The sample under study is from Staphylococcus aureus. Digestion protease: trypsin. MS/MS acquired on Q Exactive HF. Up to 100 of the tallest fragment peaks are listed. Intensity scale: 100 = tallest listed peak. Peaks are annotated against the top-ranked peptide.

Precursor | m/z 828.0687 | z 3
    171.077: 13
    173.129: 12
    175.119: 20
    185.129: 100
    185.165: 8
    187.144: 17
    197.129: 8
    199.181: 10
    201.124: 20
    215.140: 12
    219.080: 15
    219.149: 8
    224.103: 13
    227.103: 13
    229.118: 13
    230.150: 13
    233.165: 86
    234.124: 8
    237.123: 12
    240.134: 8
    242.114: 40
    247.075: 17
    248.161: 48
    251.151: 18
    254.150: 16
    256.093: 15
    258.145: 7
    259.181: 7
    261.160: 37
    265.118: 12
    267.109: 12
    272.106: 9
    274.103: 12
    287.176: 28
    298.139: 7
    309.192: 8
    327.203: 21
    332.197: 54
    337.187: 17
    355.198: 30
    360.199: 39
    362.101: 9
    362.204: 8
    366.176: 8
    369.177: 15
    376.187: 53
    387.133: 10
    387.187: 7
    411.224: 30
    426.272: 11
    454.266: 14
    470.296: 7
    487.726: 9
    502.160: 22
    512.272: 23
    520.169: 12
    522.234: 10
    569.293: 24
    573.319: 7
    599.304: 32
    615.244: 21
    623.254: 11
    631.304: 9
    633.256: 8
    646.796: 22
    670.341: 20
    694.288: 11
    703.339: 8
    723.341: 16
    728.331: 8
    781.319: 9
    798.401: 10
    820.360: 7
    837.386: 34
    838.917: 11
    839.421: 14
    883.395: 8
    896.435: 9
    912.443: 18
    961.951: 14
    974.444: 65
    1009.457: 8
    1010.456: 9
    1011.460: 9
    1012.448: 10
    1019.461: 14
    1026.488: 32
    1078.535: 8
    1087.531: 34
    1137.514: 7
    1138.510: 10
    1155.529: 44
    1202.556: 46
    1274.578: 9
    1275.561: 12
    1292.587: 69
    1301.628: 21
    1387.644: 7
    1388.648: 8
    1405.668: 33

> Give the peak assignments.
{"y2 +TK": 248.16, "y3 +Y": 411.22, "y4 +T": 512.27, "y5 +S": 599.30, "y6 +A": 670.34, "y7 +Q": 798.40, "y8 +N": 912.44, "y9 +N": 1026.49, "y10 +E": 1155.53, "y11 +H": 1292.59, "y11^2": 646.80, "y12 +L": 1405.67, "y12^2": 703.34, "y15^2 +GTI": 838.92, "y16^2 +D": 896.44, "y17^2 +M": 961.95, "y18^2 +D": 1019.46, "b2 +AI": 185.13, "b3 +F": 332.20, "y2-18": 230.15, "y9-17": 1009.46, "y10-18": 1137.51, "y10-17": 1138.51, "y11-18": 1274.58, "y11-17": 1275.56, "y12-17": 1388.65, "y18-18^2": 1010.46, "internal DGT-18": 256.09, "internal DGT": 274.10, "internal DMD": 362.10, "internal FLD": 376.19, "internal DGTI": 387.19, "y15^2 iso1": 839.42}

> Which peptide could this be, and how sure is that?
AIFLDMDGTILHENNQASTYTK (0.99)

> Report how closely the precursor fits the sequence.
theoretical_mz=828.0688; error=-0.1 ppm.